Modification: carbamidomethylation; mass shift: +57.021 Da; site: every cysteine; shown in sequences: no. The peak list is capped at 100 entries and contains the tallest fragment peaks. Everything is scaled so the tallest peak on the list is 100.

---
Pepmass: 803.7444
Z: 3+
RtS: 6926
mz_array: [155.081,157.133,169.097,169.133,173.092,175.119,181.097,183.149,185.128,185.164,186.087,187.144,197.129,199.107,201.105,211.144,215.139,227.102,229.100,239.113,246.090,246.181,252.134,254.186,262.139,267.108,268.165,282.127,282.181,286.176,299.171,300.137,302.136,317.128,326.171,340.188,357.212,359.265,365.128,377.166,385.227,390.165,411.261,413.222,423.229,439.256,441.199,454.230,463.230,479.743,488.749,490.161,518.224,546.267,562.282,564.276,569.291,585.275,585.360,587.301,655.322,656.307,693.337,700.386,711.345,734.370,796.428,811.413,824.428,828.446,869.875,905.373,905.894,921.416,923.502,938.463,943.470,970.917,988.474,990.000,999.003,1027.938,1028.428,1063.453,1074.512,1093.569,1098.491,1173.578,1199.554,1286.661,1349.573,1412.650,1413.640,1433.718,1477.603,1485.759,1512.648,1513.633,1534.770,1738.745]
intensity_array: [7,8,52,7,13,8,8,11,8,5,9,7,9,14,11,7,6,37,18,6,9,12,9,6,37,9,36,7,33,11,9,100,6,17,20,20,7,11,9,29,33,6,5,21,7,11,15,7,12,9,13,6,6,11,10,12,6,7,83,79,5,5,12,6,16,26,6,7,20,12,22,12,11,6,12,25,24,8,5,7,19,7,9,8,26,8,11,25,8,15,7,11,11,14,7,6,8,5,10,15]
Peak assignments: 246.181 = y2 +VK, 359.265 = y3 +L, 585.360 = y5 +PE, 700.386 = y6 +D, 828.446 = y7 +Q, 943.470 = y8 +D, 1074.512 = y9 +M, 1173.578 = y10 +V, 1286.661 = y11 +I, 1534.770 = y13 +TF, 999.003 = y17 2+, 229.100 = b2 +MP, 300.137 = b3 +A, 413.222 = b4 +I, 488.749 = b9 2+, 562.282 = b10 2+ +F, 811.413 = y7-NH3, 463.230 = y8-H2O 2+, 990.000 = y17-H2O 2+, 282.127 = b3-H2O, 479.743 = b9-H2O 2+, 201.105 = a2, 385.227 = a4, 282.181 = PAI internal, 326.171 = PVE internal, 340.188 = PEL internal, 439.256 = IPVE internal, 490.161 = MDQD internal, 564.276 = PVEHT internal, 711.345 = PVEHTF internal
Best candidate: MPAIPVEHTFIVMDQDPELVK [99%]
Precursor error: -0.3 ppm
Backbone bonds with an ion: 14 of 20
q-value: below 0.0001
Source protein: Aminomethyl transferase family protein (SPO0635, Q5LVR5)
Neutral mass: 2408.211 Da
Order not shown by the fragments: M1-P2, P5-H8, P17-E18, V20-K21

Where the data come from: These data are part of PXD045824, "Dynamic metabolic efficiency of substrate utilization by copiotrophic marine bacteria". Organisms in this study: Alteromonas macleodii and Ruegeria pomeroyi DSS-3. Experimental condition: strain: DSS-3; material: cells; medium: acetate. The protease used was trypsin. The mass spectrometer used for acquisition was Orbitrap Fusion.